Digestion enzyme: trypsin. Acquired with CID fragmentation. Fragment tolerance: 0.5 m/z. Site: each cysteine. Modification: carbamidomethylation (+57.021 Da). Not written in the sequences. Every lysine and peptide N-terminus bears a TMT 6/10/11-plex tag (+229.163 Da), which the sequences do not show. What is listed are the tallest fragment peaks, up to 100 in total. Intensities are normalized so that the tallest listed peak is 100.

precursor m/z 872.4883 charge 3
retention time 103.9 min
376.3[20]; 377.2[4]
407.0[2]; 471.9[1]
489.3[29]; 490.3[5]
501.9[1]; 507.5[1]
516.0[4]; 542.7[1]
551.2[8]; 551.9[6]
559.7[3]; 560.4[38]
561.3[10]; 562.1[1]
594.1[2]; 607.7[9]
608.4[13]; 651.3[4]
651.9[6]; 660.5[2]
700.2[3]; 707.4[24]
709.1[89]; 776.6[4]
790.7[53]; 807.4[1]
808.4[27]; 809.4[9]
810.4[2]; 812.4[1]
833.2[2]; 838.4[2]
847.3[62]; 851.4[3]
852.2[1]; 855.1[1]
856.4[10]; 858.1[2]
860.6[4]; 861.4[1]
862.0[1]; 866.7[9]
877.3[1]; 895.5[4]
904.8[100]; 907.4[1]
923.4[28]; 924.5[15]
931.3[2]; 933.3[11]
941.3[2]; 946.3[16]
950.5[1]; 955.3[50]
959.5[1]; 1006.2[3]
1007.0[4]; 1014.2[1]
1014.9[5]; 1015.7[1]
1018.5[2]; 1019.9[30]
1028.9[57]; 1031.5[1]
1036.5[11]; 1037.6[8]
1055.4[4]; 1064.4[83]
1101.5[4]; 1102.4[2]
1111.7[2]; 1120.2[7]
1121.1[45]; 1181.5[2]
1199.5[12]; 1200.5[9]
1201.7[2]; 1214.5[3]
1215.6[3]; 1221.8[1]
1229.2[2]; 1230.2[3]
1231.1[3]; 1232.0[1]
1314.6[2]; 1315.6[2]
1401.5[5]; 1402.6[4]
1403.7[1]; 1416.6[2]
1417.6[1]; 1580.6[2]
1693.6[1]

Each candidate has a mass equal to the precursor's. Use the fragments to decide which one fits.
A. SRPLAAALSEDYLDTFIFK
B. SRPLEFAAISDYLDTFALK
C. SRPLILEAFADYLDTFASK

Option B: SRPLEFAAISDYLDTFALK. Series b and y, matched ions: 6 for A, 28 for B and 2 for C.

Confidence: 0.99
Fragment matches:
376.3 → y1
489.3 → y2
560.4 → y3
707.4 → y4
808.4 → y5
923.4 → y6
1036.5 → y7
1199.5 → y8
1401.5 → y10
516.0 → b7 2+
1101.5 → b8
551.2 → b8 2+
1214.5 → b9
608.4 → b9 2+
651.3 → b10 2+
1416.6 → b11
709.1 → b11 2+
790.7 → b12 2+
847.3 → b13 2+
904.8 → b14 2+
955.3 → b15 2+
1028.9 → b16 2+
1064.4 → b17 2+
1181.5 → y8-H2O
895.5 → b14-H2O 2+
946.3 → b15-H2O 2+ or b15-NH3 2+
1019.9 → b16-H2O 2+ or b16-NH3 2+
866.7 → precursor-H2O 3+
377.2 → y1 M+1
490.3 → y2 M+1
561.3 → y3 M+1
809.4 → y5 M+1
924.5 → y6 M+1
1037.6 → y7 M+1
1102.4 → b8 M+1
1200.5 → y8 M+1
1215.6 → b9 M+1
1402.6 → y10 M+1
1417.6 → b11 M+1